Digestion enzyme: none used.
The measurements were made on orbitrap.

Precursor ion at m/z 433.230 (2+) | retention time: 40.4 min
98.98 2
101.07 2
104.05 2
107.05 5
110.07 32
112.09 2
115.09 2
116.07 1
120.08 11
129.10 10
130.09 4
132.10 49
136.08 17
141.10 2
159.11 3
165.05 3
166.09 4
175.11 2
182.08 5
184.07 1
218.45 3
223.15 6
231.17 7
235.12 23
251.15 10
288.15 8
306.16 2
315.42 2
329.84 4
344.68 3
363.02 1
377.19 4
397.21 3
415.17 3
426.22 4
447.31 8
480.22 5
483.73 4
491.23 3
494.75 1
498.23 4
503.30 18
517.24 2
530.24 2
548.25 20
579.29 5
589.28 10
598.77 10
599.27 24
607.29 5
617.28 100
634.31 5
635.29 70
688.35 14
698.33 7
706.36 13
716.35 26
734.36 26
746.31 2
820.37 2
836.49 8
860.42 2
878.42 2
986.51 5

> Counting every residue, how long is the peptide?
Its length is 10 residues.

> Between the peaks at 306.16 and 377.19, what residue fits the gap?
The gap comes to 71.03. The residue that fits is alanine (A), residue mass 71.04.

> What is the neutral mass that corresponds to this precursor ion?
The calculation (m/z − 1.00728) × 2 returns 864.445 Da.

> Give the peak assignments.
y1+ (132.10) | y2+ (231.17) | b2+ (235.12) | b3+ (306.16) | b4+ (377.19) | b6+ (491.23) | b7+ (548.25) | b8+ (635.29) | b9+ (734.36) | b3-H2O+ (288.15) | b7-H2O+ (530.24) | b8-H2O+ (617.28) | b9-H2O+ (716.35) | a8+ (607.29) | a9+ (706.36) | imm. H (110.07)

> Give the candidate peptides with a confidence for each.
* HPAAGGGSVL - high

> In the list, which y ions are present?
y1 and y2.

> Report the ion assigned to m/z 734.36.
m/z 734.36 is due to b9+, that is, the first 9 residues (HPAAGGGSV), charge 1+.